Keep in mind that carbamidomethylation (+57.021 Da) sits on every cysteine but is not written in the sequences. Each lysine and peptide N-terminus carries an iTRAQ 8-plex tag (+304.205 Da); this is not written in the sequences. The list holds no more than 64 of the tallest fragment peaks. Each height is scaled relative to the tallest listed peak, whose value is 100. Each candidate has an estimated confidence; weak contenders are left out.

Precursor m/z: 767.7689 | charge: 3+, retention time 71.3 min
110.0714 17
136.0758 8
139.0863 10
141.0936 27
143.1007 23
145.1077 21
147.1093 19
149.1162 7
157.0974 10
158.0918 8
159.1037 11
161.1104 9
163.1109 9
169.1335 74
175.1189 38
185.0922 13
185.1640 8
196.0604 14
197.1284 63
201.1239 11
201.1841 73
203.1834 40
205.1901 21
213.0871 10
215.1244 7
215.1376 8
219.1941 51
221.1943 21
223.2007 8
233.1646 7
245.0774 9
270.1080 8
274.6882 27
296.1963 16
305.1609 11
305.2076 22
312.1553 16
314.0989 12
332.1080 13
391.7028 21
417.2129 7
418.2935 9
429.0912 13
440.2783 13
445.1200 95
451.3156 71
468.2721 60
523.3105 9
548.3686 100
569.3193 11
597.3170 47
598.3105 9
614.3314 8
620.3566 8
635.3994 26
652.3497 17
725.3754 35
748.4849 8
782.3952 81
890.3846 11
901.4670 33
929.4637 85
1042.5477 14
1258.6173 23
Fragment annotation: imm. Y = 136.0758; y2^2 = 274.6882; int PVV = 296.1963; tag ion = 305.2076; int DPV = 312.1553; a1 = 440.2783; y1 = 451.3156; b1 = 468.2721; y2 = 548.3686; a2 = 569.3193; b2 = 597.3170; b2 M+1 = 598.3105; y3 = 635.3994; b3 = 725.3754; y4 = 748.4849; b4 = 782.3952; a5 = 901.4670; b5 = 929.4637; b6 = 1042.5477; b8 = 1258.6173
Ranked matches:
- YEQGFITDPVVLSPK | very strong, 99%
Chemical formula: C93[13C]14H169N23[15N]2O30
Monoisotopic mass: 2300.2878 Da
Precursor mass error: -1.3 ppm
Backbone bonds with an ion: 11 of 14
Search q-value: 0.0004
Protein: Inosine-5'-monophosphate dehydrogenase 2 (Impdh2, E9PU28)
Neutral mass: 2300.285 Da
Stretches of unproven order: T7-D8, P9-V11

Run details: Source organism: Rattus rattus. Experimental condition: material: INS-1E insulinoma cells; strain: INS-1E. Digestion protease: trypsin. Precursors were fragmented using HCD; instrument: LTQ Orbitrap Velos.